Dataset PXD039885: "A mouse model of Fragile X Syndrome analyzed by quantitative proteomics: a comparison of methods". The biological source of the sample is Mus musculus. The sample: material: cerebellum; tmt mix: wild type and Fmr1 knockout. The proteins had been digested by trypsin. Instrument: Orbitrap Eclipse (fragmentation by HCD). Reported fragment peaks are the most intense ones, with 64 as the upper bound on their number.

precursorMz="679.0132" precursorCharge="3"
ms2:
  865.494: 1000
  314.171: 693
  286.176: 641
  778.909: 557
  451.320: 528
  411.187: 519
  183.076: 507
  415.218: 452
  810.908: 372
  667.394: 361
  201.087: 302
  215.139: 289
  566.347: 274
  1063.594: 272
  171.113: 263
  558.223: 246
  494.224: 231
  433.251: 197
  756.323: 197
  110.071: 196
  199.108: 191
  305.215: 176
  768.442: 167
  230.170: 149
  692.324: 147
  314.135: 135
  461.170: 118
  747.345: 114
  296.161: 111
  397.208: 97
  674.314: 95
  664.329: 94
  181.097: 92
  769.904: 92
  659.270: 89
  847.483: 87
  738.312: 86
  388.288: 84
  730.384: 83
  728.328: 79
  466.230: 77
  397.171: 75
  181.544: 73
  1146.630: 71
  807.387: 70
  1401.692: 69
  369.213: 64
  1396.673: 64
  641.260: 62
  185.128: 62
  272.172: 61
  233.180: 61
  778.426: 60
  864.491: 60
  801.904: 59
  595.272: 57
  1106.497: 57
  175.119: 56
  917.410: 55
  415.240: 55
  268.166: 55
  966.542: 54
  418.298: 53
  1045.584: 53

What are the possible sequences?
[+42.0106]-SALTPPTDM[+15.9949]PTPTTDK[+304.2071]
Estimated probability: 99%

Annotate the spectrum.
865.494 y5
314.171 b3
286.176 a3
778.909 y12-CH4SO²⁺
451.320 y1
411.187 internal PPTD
183.076 b2-H2O
415.218 b4
810.908 y12²⁺
667.394 y3
201.087 b2
215.139 internal LT
566.347 y2
1063.594 y7
171.113 internal TP-CO
558.223 internal PPTDM[+15.9949]
433.251 y5²⁺
199.108 internal TP
305.215 tag ion
768.442 y4
314.135 internal PTD
461.170 internal PTDM[+15.9949]
296.161 b3-H2O
397.208 b4-H2O
181.097 internal TP-H2O
659.270 internal PTDM[+15.9949]PT
847.483 y5-H2O
1146.630 y8-CH4SO
807.387 b8-H2O
185.128 internal AL
801.904 y12-H2O²⁺
966.542 y6
1045.584 y7-H2O

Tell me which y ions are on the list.
y1, y2, y3, y4, y5, y6, y7 and y12.

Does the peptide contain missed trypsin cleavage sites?
Zero.

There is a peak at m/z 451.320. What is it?
Peak m/z 451.320 -> y1: the last residue (K), charge 1+.

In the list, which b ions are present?
b2, b3 and b4.